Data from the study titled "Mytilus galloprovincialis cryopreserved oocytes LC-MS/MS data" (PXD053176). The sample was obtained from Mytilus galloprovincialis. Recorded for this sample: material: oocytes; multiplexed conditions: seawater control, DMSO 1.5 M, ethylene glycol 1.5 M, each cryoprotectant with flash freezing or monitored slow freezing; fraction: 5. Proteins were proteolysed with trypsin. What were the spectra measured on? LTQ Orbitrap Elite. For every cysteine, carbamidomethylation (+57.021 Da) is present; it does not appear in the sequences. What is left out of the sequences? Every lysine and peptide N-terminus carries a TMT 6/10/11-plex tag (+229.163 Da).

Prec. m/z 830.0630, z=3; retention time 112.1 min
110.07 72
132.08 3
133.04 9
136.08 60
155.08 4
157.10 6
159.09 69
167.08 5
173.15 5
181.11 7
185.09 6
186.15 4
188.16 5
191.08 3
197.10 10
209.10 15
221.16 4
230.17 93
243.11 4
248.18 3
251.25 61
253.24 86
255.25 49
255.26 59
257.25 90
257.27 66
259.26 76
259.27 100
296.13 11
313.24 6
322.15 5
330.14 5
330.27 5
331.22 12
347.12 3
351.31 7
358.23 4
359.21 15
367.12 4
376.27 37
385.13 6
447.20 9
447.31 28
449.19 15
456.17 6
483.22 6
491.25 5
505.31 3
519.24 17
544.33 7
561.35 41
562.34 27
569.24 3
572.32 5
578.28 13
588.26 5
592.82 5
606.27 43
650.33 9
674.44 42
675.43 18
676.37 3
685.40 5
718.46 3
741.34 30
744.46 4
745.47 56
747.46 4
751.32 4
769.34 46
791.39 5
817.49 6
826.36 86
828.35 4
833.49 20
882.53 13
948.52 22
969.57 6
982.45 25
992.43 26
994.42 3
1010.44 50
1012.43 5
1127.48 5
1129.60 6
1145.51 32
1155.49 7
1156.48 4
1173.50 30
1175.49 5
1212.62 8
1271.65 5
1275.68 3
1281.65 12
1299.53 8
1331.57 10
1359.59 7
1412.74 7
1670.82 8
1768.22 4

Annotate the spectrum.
{"Imm-H": 110.07, "Imm-C(cam)": 133.04, "Imm-Y": 136.08, "int GP": 155.08, "int PS-CO": 157.10, "Imm-W": 159.09, "int PS-H2O": 167.08, "int HA-CO": 181.11, "int PS": 185.09, "int HA": 209.10, "intact tag": 230.17, "int SHA": 296.13, "a1": 331.22, "int WC": 347.12, "b1": 359.21, "int CSH-H2O": 367.12, "y1": 376.27, "int CSH": 385.13, "y2": 447.31, "int CSHA": 456.17, "a2": 491.25, "b2": 519.24, "y3-NH3": 544.33, "y3": 561.35, "a3": 578.28, "b3-H2O": 588.26, "b3": 606.27, "y4": 674.44, "a4": 741.34, "y5": 745.47, "b4-H2O": 751.32, "b4": 769.34, "b5": 826.36, "y6": 882.53, "y7": 969.57, "a7": 982.45, "b7-H2O": 992.43, "b7": 1010.44, "b15-H2O^2": 1012.43, "y8": 1129.60, "a8": 1145.51, "b8-H2O": 1155.49, "b8": 1173.50, "b9": 1359.59}

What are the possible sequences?
  ECSYGPSYWCSHALNAK | confident, 99%
Likely also present: MKDDTYSLSGNAAIGEK (3+, m/z 829.78): y2 505.31, y3 562.34, y4 675.43, b2 718.46, y6 817.49, b3 833.49, b4 948.52, b8 1412.74